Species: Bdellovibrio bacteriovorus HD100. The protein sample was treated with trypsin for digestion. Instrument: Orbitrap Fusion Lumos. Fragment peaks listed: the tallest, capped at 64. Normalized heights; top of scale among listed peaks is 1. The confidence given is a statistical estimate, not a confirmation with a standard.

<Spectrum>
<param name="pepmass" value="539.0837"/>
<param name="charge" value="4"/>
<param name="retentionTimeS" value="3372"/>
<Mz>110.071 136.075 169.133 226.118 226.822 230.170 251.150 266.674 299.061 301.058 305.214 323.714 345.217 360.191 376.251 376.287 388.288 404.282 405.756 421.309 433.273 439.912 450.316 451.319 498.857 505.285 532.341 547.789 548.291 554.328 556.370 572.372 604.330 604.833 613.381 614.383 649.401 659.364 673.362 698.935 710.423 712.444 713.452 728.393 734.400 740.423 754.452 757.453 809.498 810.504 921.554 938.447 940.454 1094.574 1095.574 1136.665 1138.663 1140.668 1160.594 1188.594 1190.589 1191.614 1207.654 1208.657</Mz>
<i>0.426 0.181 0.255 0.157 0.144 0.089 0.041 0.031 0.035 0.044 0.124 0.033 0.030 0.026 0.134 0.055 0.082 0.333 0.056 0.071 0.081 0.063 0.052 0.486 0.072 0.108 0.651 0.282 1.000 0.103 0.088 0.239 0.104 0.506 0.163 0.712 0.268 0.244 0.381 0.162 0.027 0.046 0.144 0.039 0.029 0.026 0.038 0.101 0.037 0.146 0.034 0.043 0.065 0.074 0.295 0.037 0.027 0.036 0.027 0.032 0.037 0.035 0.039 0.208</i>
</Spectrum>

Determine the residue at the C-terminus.
Lysine, symbol K.

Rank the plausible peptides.
[+304.2071]-VQPQVADDK[+304.2071]LK[+304.2071]
ID confidence: 99%

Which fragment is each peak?
- 305.21: intact tag
- 376.29: a1
- 404.28: b1
- 433.27: y6^3
- 451.32: y1
- 498.86: y3^2
- 532.34: b2
- 556.37: y4^2
- 649.40: y6^2
- 698.94: y7^2
- 734.40: int ADDK[+304.2071]
- 740.42: b4-17
- 754.45: y8-17^2
- 757.45: b4
Looks chimeric with: [+304.2071]-LRDQYDLHPVYK[+304.2071] (4+, m/z 539.56): y2 614.38, y3 713.45, y4 810.50, b6 1095.57, b7 1208.66